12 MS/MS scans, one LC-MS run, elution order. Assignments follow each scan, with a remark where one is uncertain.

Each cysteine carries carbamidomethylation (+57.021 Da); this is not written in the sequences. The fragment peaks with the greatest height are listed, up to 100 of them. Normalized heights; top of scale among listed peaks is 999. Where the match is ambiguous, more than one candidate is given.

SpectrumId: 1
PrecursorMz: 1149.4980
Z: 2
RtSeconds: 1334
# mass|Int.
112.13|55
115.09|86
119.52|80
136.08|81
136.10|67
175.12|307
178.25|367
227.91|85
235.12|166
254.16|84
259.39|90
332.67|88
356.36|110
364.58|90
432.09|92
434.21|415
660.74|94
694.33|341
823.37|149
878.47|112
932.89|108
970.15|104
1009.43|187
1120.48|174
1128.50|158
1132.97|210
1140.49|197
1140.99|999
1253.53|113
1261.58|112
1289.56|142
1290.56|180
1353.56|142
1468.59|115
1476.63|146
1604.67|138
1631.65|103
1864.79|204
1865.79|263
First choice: GGYRPHYNTNEGEEGGYQNR (probable, 90%)
Bond coverage: 6 of 19 | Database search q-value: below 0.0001
Explained peaks:
* 175.12 = y1
* 694.33 = y6
* 823.37 = y7
* 1009.43 = y9
* 1353.56 = y12
* 1864.79 = y16
* 932.89 = y16(2+)
* 434.21 = b4
* 1289.56 = b11
* 1604.67 = b14
* 1140.49 = parent-18(2+)
* 1140.99 = parent-17(2+)
* 235.12 = internal PH
* 254.16 = internal RP
* 136.08 = imm Y
* 1290.56 = b11 13C
* 1865.79 = y16 13C

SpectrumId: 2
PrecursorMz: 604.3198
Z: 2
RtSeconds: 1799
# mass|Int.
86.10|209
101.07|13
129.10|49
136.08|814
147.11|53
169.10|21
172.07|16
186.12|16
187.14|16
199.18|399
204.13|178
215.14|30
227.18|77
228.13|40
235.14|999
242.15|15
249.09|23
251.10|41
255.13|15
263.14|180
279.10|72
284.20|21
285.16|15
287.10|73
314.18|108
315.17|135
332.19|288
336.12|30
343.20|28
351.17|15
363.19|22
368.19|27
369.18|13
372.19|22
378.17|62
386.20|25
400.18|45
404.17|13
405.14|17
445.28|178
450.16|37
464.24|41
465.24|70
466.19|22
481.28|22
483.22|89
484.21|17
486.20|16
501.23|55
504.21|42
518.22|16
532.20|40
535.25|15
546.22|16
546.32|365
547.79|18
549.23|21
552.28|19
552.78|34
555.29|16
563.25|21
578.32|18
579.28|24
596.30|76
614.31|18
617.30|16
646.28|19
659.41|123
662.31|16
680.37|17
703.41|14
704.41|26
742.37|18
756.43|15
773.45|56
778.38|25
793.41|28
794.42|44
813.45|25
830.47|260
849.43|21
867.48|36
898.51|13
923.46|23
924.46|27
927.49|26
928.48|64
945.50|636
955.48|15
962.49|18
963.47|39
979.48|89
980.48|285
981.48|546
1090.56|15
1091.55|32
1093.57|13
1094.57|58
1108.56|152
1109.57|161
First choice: VYDGNITIQGK (secure, 99%)
Bond coverage: 10 of 10 | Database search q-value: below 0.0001
Explained peaks:
* 147.11 = y1
* 204.13 = y2
* 332.19 = y3
* 445.28 = y4
* 546.32 = y5
* 659.41 = y6
* 773.45 = y7
* 830.47 = y8
* 945.50 = y9
* 1108.56 = y10
* 263.14 = b2
* 378.17 = b3
* 549.23 = b5
* 662.31 = b6
* 129.10 = y1-18
* 186.12 = y2-18
* 314.18 = y3-18
* 315.17 = y3-17
* 756.43 = y7-17
* 813.45 = y8-17
* 927.49 = y9-18
* 928.48 = y9-17
* 1090.56 = y10-18
* 532.20 = b5-17
* 235.14 = a2
* 172.07 = internal GN
* 187.14 = internal IT-28
* 215.14 = internal IT
* 228.13 = internal NI
* 242.15 = internal IQ
* 251.10 = internal YD-28
* 279.10 = internal YD
* 285.16 = internal GNI
* 287.10 = internal DGN
* 336.12 = internal YDG
* 343.20 = internal TIQ
* 386.20 = internal GNIT
* 400.18 = internal DGNI
* 450.16 = internal YDGN
* 86.10 = imm L/I
* 101.07 = imm Q
* 136.08 = imm Y
* 1109.57 = y10 13C

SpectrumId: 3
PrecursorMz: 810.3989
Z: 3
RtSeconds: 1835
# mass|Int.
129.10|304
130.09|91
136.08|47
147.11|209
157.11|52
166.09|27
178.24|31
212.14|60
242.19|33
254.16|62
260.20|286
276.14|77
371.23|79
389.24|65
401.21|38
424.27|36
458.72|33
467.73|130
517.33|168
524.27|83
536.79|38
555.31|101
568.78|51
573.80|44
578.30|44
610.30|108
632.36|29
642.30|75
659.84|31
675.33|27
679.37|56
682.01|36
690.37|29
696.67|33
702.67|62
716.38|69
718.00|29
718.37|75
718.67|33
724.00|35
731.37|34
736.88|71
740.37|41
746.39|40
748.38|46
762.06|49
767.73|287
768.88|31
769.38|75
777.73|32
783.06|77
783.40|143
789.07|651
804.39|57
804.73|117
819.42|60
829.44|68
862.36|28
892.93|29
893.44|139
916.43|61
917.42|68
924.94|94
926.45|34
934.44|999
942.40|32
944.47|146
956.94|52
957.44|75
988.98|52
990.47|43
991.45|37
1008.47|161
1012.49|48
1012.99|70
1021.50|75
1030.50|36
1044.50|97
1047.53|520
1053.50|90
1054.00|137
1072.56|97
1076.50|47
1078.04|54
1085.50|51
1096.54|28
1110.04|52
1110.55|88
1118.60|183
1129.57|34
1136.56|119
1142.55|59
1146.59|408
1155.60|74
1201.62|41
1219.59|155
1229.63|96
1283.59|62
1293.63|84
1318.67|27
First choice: RPGLMYTDLVM(+15.99)KDM(+15.99)NDKEIK (secure, 99%)
Bond coverage: 16 of 19 | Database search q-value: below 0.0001
Explained peaks:
* 147.11 = y1
* 260.20 = y2
* 389.24 = y3
* 517.33 = y4
* 632.36 = y5
* 893.44 = y7
* 1008.47 = y8
* 1136.56 = y9
* 568.78 = y9(2+)
* 1283.59 = y10
* 642.30 = y10(2+)
* 748.38 = y12(2+)
* 254.16 = b2
* 424.27 = b4
* 555.31 = b5
* 718.37 = b6
* 819.42 = b7
* 934.44 = b8
* 467.73 = b8(2+)
* 1047.53 = b9
* 524.27 = b9(2+)
* 1146.59 = b10
* 573.80 = b10(2+)
* 1293.63 = b11
* 768.88 = b13(2+)
* 956.94 = b16(2+)
* 1085.50 = b18(2+)
* 129.10 = y1-18
* 130.09 = y1-17
* 242.19 = y2-18
* 371.23 = y3-18
* 829.44 = y7-64
* 944.47 = y8-64
* 1072.56 = y9-64
* 536.79 = y9-64(2+)
* 1219.59 = y10-64
* 610.30 = y10-64(2+)
* 1318.67 = y11-64
* 716.38 = y12-64(2+)
* 401.21 = b7-18(2+)
* 916.43 = b8-18
* 917.42 = b8-17
* 458.72 = b8-18(2+)
* 1030.50 = b9-17
* 1129.57 = b10-17
* 1229.63 = b11-64
* 1076.50 = b18-18(2+)
* 690.37 = a6
* 1118.60 = a10
* 789.07 = parent-64(3+)
* 804.39 = parent-18(3+)
* 804.73 = parent-17(3+)
* 276.14 = internal M(+15.99)K
* 136.08 = imm Y
* 957.44 = b16(2+) 13C

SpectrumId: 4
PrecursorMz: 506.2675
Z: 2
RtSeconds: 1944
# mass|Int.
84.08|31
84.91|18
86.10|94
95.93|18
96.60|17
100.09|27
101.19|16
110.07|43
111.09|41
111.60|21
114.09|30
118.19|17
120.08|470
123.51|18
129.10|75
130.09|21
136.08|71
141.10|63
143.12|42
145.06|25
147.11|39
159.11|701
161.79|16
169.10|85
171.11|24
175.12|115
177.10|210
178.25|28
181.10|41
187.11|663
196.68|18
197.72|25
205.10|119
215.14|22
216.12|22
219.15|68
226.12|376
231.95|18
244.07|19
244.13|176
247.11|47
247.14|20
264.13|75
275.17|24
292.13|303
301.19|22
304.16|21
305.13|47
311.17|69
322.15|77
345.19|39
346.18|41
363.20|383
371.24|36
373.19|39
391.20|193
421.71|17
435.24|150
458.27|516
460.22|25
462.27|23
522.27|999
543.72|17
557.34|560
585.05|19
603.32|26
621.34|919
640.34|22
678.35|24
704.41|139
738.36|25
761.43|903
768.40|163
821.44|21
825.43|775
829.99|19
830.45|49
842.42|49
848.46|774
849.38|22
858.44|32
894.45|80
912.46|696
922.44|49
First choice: VSGFVSIM(+15.99)R (secure, 99%)
Bond coverage: 8 of 8 | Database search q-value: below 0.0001 | Species: Prevotella intermedia
Explained peaks:
* 175.12 = y1
* 322.15 = y2
* 435.24 = y3
* 522.27 = y4
* 621.34 = y5
* 311.17 = y5(2+)
* 768.40 = y6
* 825.43 = y7
* 912.46 = y8
* 187.11 = b2
* 244.13 = b3
* 391.20 = b4
* 305.13 = y2-17
* 371.24 = y3-64
* 458.27 = y4-64
* 557.34 = y5-64
* 603.32 = y5-18
* 704.41 = y6-64
* 761.43 = y7-64
* 848.46 = y8-64
* 894.45 = y8-18
* 169.10 = b2-18
* 226.12 = b3-18
* 373.19 = b4-18
* 159.11 = a2
* 363.20 = a4
* 145.06 = internal SG
* 177.10 = internal GF-28
* 205.10 = internal GF
* 219.15 = internal FV-28
* 247.14 = internal FV
* 292.13 = internal SGF
* 304.16 = internal GFV
* 86.10 = imm L/I
* 120.08 = imm F

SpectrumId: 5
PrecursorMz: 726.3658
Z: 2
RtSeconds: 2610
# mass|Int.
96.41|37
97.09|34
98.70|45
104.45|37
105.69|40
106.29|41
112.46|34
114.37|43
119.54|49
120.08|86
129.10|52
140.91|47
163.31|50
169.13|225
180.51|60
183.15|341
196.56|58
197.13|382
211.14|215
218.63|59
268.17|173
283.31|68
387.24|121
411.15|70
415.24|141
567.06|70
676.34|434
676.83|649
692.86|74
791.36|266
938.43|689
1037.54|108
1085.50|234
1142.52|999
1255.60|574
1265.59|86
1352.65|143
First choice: VPLGFFDTQNTGR (secure, 99%)
Bond coverage: 7 of 12 | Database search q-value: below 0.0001
Explained peaks:
* 676.34 = y6
* 791.36 = y7
* 938.43 = y8
* 1085.50 = y9
* 1142.52 = y10
* 1255.60 = y11
* 1352.65 = y12
* 676.83 = y12(2+)
* 197.13 = b2
* 169.13 = a2
* 183.15 = internal PL-28
* 211.14 = internal PL
* 268.17 = internal PLG
* 415.24 = internal PLGF
* 120.08 = imm F

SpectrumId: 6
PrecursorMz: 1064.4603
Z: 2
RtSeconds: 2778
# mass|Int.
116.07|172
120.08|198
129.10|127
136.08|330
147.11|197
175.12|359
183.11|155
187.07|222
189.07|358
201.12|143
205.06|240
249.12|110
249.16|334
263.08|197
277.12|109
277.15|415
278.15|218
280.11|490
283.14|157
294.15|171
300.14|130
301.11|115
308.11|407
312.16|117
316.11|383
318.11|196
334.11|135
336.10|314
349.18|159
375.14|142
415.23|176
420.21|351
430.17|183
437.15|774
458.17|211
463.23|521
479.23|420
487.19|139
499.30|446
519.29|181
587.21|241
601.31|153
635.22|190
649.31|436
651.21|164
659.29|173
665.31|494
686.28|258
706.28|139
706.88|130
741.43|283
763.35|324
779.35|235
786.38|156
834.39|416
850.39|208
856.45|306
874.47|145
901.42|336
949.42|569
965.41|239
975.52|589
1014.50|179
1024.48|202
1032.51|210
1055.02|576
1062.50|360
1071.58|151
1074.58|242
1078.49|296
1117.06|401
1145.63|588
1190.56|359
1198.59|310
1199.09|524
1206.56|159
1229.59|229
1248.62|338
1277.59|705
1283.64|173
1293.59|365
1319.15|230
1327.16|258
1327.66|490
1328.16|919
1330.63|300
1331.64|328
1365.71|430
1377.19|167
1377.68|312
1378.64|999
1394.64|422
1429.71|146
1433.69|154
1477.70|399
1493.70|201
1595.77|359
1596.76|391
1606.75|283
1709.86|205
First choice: MGM(+15.99)GEEVTSQIDANWGQMK (uncertain, 50%); M(+15.99)GMGEEVTSQIDANWGQMK (uncertain, 50%)
Too few site-determining ions to place the modification firmly.
Explained peaks, assuming the first:
* 147.11 = y1
* 278.15 = y2
* 463.23 = y4
* 649.31 = y5
* 763.35 = y6
* 834.39 = y7
* 949.42 = y8
* 1062.50 = y9
* 1190.56 = y10
* 1277.59 = y11
* 1378.64 = y12
* 1477.70 = y13
* 1606.75 = y14
* 189.07 = b2
* 336.10 = b3
* 651.21 = b6
* 129.10 = y1-18
* 458.17 = b5-64
* 587.21 = b6-64
* 686.28 = b7-64
* 308.11 = a3
* 301.11 = internal DAN
* 316.11 = internal GEE
* 334.11 = internal M(+15.99)GE
* 487.19 = internal DANW
Looks chimeric with: CFEVSAVYGLGWGHVFNHRDDLEPINR [z=3] - y1 175.12, b3 437.15, y4 499.30, y6 741.43, y7 856.45

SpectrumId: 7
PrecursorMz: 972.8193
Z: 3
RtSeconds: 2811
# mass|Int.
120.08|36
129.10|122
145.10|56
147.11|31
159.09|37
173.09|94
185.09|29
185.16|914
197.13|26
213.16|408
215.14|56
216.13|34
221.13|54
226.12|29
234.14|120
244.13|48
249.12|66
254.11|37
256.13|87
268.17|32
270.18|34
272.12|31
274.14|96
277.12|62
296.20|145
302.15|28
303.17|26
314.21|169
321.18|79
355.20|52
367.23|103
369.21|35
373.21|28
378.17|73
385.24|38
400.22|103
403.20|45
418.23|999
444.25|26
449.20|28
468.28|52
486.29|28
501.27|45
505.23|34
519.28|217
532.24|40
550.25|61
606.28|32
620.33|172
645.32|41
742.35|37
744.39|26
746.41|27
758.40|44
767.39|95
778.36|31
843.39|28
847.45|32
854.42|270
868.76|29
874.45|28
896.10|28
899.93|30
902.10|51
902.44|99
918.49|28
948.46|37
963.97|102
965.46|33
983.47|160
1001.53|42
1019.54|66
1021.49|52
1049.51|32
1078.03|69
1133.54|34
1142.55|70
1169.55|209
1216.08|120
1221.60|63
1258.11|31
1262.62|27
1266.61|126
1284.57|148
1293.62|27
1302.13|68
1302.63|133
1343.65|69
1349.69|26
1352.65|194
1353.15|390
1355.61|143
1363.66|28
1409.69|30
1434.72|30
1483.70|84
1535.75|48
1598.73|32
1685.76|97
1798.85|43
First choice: VITATFELDKLSDKADWESFTTPSSK (secure, 99%)
Bond coverage: 24 of 25 | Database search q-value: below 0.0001
Explained peaks:
* 147.11 = y1
* 234.14 = y2
* 321.18 = y3
* 418.23 = y4
* 519.28 = y5
* 620.33 = y6
* 767.39 = y7
* 854.42 = y8
* 983.47 = y9
* 1169.55 = y10
* 1284.57 = y11
* 1355.61 = y12
* 1483.70 = y13
* 742.35 = y13(2+)
* 1598.73 = y14
* 1685.76 = y15
* 843.39 = y15(2+)
* 1798.85 = y16
* 899.93 = y16(2+)
* 963.97 = y17(2+)
* 1021.49 = y18(2+)
* 1078.03 = y19(2+)
* 1142.55 = y20(2+)
* 1216.08 = y21(2+)
* 1266.61 = y22(2+)
* 1302.13 = y23(2+)
* 1352.65 = y24(2+)
* 902.10 = y24(3+)
* 213.16 = b2
* 314.21 = b3
* 385.24 = b4
* 486.29 = b5
* 874.45 = b16(2+)
* 129.10 = y1-18
* 216.13 = y2-18
* 303.17 = y3-18
* 400.22 = y4-18
* 501.27 = y5-18
* 302.15 = y6-17(2+)
* 965.46 = y9-18
* 1133.54 = y20-18(2+)
* 1258.11 = y22-17(2+)
* 1293.62 = y23-17(2+)
* 1343.65 = y24-18(2+)
* 296.20 = b3-18
* 367.23 = b4-18
* 468.28 = b5-18
* 744.39 = b7-18
* 185.16 = a2
* 145.10 = internal TA-28
* 173.09 = internal TA
* 185.09 = internal PS
* 197.13 = internal IT-18
* 215.14 = internal IT
* 221.13 = internal TF-28
* 244.13 = internal DK
* 249.12 = internal TF
* 254.11 = internal PSS-18
* 256.13 = internal TAT-18
* 272.12 = internal PSS
* 274.14 = internal TAT
* 277.12 = internal FE
* 378.17 = internal TFE
* 444.25 = internal DKLS
* 449.20 = internal ATFE
* 505.23 = internal FELD
* 120.08 = imm F
* 159.09 = imm W
* 902.44 = y24(3+) 13C
* 1302.63 = y23(2+) 13C
* 1353.15 = y24(2+) 13C

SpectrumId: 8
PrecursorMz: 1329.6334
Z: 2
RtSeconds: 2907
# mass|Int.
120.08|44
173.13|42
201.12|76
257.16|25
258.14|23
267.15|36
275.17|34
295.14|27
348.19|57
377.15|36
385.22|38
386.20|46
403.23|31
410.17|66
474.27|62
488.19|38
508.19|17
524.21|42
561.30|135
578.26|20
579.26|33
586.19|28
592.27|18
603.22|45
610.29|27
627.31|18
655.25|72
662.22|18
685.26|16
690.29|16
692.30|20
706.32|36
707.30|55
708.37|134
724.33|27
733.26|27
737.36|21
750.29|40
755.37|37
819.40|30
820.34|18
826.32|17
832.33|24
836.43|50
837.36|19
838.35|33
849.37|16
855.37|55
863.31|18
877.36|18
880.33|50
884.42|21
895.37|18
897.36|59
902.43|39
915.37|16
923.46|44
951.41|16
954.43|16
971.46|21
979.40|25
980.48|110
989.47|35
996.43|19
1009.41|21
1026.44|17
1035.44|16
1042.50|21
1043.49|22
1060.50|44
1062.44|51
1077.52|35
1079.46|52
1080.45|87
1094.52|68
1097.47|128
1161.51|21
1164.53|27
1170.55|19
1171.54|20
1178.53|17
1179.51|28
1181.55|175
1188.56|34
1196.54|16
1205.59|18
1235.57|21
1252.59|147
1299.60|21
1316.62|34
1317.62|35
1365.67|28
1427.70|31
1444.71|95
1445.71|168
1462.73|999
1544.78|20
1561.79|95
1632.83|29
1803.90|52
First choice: TVFFDNMGNAVPLASNGSQFSAQQK (secure, 99%)
Bond coverage: 20 of 24 | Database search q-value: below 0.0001
Explained peaks:
* 275.17 = y2
* 403.23 = y3
* 474.27 = y4
* 561.30 = y5
* 708.37 = y6
* 836.43 = y7
* 923.46 = y8
* 980.48 = y9
* 1094.52 = y10
* 1181.55 = y11
* 1252.59 = y12
* 1365.67 = y13
* 1462.73 = y14
* 1561.79 = y15
* 1632.83 = y16
* 1803.90 = y18
* 201.12 = b2
* 348.19 = b3
* 610.29 = b5
* 724.33 = b6
* 855.37 = b7
* 1026.44 = b9
* 1097.47 = b10
* 1196.54 = b11
* 257.16 = y2-18
* 258.14 = y2-17
* 385.22 = y3-18
* 386.20 = y3-17
* 819.40 = y7-17
* 1164.53 = y11-17
* 1235.57 = y12-17
* 1444.71 = y14-18
* 1445.71 = y14-17
* 1544.78 = y15-17
* 592.27 = b5-18
* 706.32 = b6-18
* 707.30 = b6-17
* 837.36 = b7-18
* 838.35 = b7-17
* 895.37 = b8-17
* 1009.41 = b9-17
* 1079.46 = b10-18
* 1080.45 = b10-17
* 1178.53 = b11-18
* 1179.51 = b11-17
* 173.13 = a2
* 267.15 = internal FF-28
* 295.14 = internal FF
* 377.15 = internal FDN
* 410.17 = internal FFD
* 508.19 = internal FDNM
* 524.21 = internal FFDN
* 120.08 = imm F

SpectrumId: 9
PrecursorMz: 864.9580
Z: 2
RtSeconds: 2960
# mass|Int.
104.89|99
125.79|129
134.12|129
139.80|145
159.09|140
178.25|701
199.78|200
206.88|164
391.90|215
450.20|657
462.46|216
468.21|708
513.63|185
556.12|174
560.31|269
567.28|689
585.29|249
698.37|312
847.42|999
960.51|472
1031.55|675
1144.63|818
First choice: (-17.03)-QATTTVIALGTEGNTIR (probable, 90%)
Bond coverage: 5 of 16 | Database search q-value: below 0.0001
Explained peaks:
* 560.31 = y5
* 847.42 = y8
* 960.51 = y9
* 1031.55 = y10
* 1144.63 = y11
* 585.29 = b6
* 698.37 = b7
* 468.21 = b5-18
* 567.28 = b6-18

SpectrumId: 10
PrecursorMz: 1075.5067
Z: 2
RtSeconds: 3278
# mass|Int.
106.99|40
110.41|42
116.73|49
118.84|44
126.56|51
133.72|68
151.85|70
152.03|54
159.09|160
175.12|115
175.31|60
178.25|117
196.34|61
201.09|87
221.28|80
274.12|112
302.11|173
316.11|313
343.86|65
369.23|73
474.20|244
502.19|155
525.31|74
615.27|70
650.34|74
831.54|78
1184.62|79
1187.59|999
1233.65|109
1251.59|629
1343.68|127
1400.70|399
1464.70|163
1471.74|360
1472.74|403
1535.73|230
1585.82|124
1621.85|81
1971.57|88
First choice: AEDWIAGGVPITM(+15.99)MMNIER (outside chance, 35%); AEDWIAGGVPITMM(+15.99)MNIER (outside chance, 30%); AEDWIAGGVPITMMM(+15.99)NIER (outside chance, 25%)
Too few site-determining ions to place the modification firmly.
Species: Prevotella intermedia
Explained peaks, assuming the first:
* 175.12 = y1
* 1251.59 = y10
* 1464.70 = y13
* 1535.73 = y14
* 201.09 = b2
* 316.11 = b3
* 502.19 = b4
* 615.27 = b5
* 1187.59 = y10-64
* 1343.68 = y12-64
* 1400.70 = y13-64
* 1471.74 = y14-64
* 474.20 = a4
* 159.09 = imm W
* 1472.74 = y14-64 13C

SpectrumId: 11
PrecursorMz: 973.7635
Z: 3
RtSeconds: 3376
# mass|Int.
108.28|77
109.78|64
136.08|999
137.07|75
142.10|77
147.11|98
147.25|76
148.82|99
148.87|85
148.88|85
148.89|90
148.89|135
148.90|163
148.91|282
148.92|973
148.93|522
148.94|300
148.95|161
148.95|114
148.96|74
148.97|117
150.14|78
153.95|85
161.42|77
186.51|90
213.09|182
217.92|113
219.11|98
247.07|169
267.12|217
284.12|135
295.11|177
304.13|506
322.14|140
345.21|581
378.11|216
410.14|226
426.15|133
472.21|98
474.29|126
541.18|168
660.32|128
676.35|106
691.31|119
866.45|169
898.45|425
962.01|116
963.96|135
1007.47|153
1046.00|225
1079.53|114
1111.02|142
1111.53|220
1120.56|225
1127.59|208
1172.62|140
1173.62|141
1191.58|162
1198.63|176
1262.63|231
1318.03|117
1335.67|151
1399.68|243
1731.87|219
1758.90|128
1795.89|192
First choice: GTYMDMMYMPDALHAAISLM(+15.99)EADPTK (probable, 90%)
Bond coverage: 12 of 25 | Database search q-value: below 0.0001
Explained peaks:
* 147.11 = y1
* 345.21 = y3
* 660.32 = y6
* 1007.47 = y9
* 1120.56 = y10
* 1191.58 = y11
* 1262.63 = y12
* 1399.68 = y13
* 1795.89 = y17
* 898.45 = y17(2+)
* 963.96 = y18(2+)
* 1111.02 = y20(2+)
* 322.14 = b3
* 1127.59 = y11-64
* 1198.63 = y12-64
* 866.45 = y17-64(2+)
* 304.13 = b3-18
* 284.12 = internal PDA
* 378.11 = internal MDM
* 410.14 = internal YMD
* 426.15 = internal MMY
* 541.18 = internal YMDM
* 136.08 = imm Y
* 1111.53 = y20(2+) 13C

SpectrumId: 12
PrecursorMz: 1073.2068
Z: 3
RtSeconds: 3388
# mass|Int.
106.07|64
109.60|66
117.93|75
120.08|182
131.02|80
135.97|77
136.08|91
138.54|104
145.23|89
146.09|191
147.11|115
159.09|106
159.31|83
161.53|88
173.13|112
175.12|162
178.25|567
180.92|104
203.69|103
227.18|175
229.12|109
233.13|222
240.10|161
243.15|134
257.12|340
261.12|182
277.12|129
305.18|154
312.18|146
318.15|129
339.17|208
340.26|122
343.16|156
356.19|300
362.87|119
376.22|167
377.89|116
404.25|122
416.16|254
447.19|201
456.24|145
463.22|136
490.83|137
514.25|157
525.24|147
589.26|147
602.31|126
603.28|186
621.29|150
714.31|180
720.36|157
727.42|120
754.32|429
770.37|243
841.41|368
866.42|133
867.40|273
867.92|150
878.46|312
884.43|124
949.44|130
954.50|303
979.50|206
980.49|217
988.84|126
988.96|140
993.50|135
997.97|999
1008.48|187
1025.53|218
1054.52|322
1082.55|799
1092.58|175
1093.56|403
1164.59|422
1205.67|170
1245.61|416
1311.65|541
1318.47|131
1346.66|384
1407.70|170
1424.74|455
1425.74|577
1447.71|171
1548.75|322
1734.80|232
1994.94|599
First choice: QQVWNDLLLIPYGETTTYGALAQQMAHR (secure, 99%)
Bond coverage: 19 of 27 | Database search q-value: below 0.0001
Explained peaks:
* 175.12 = y1
* 312.18 = y2
* 514.25 = y4
* 770.37 = y6
* 841.41 = y7
* 954.50 = y8
* 1025.53 = y9
* 1082.55 = y10
* 1245.61 = y11
* 1346.66 = y12
* 1447.71 = y13
* 1548.75 = y14
* 867.92 = y16(2+)
* 949.44 = y17(2+)
* 1994.94 = y18
* 997.97 = y18(2+)
* 1054.52 = y19(2+)
* 257.12 = b2
* 356.19 = b3
* 884.43 = b7
* 988.96 = y18-18(2+)
* 240.10 = b2-17
* 339.17 = b3-17
* 525.24 = b4-17
* 754.32 = b6-17
* 866.42 = b7-18
* 867.40 = b7-17
* 979.50 = b8-18
* 1092.58 = b9-18
* 1093.56 = b9-17
* 1205.67 = b10-18
* 227.18 = internal LL
* 229.12 = internal DL
* 233.13 = internal PY-28
* 261.12 = internal PY
* 318.15 = internal PYG
* 340.26 = internal LLL
* 343.16 = internal NDL
* 416.16 = internal WND
* 447.19 = internal PYGE
* 456.24 = internal NDLL
* 136.08 = imm Y
* 159.09 = imm W
* 980.49 = b8-18 13C
Looks chimeric with: VTFDSGILFATNSSTLNASAK [z=2] - y1 147.11, y3 305.18, y4 376.22, b4 463.22, b7 720.36, y9 878.46, y12 1164.59, y13 1311.65, y14 1424.74

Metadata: The origin of the sample is Prevotella intermedia ATCC 25611 = DSM 20706. Recorded for this sample: strain: ATCC 25611. Digestion of the proteins employed trypsin. Instrument for these spectra: Orbitrap Fusion Lumos.